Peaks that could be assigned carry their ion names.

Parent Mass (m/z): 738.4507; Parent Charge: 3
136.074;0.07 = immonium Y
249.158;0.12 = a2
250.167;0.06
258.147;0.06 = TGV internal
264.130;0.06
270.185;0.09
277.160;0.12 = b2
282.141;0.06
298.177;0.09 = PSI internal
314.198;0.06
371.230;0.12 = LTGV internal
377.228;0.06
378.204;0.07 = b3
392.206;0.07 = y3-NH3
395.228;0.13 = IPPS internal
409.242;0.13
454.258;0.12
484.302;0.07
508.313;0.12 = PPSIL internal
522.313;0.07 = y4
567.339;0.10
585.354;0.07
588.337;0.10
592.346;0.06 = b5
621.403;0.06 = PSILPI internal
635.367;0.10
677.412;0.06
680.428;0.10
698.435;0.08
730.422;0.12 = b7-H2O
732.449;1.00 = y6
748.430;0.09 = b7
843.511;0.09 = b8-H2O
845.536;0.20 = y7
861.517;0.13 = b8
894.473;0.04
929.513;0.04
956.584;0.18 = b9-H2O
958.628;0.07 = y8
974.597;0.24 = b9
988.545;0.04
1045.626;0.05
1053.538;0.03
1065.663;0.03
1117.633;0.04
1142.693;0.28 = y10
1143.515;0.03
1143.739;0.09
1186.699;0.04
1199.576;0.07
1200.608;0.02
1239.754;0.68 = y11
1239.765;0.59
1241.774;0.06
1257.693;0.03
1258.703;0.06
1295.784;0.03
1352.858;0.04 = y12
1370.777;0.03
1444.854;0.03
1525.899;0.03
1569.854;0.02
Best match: IYTLTGVLIPPSILPILPHR, very strong
Modifications: none
Chemical formula: C107H177N25O25
Calculated mass: 2212.3347 Da
Intensity explained: 61%
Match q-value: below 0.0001
Precursor neutral mass: 2212.330 Da

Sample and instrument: Protease for the digest: trypsin.